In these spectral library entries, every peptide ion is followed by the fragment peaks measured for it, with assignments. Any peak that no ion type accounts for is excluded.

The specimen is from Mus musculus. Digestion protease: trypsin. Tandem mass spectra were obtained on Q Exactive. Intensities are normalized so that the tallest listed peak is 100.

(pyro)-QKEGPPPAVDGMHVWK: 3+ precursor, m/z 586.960
-----
129.103:100 (y1-H2O)
130.086:19 (y1-NH3)
147.113:38 (y1)
159.092:36 (immonium W)
222.124:14 (b2-H2O)
240.135:24 (b2)
326.128:16 (int. GMH)
333.192:23 (y2)
351.169:24 (b3-H2O)
369.177:18 (b3)
426.197:37 (b4)
441.156:19 (int. DGMH)
523.254:45 (b5)
569.322:15 (y4)
620.304:35 (b6)
757.393:23 (y6)
760.368:35 (y14++)
771.378:15 (b8-NH3)
788.397:41 (b8)
872.405:36 (y7)
971.487:24 (y8)
1042.515:16 (y9)
1139.561:20 (y10)
1236.622:17 (y11)
-----
Estimated probability: 99%

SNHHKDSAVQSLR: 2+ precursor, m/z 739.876
-----
110.072:100 (immonium H)
158.093:6 (y1-NH3)
175.119:58 (y1)
266.161:11 (int. HK)
275.125:22 (int. HH)
321.131:36 (b3-H2O)
322.112:8 (b3-NH3)
339.142:58 (b3)
448.205:23 (a4)
459.172:7 (b4-NH3)
476.201:29 (b4)
570.813:21 (y10++)
571.310:25 (y10++ iso1)
604.294:8 (b5)
639.337:32 (y11++)
731.366:40 (p-NH3++)
760.422:40 (y7)
788.344:28 (b7-H2O)
875.445:41 (y8)
1003.557:73 (y9)
1140.606:45 (y10)
-----
Estimated probability: 99%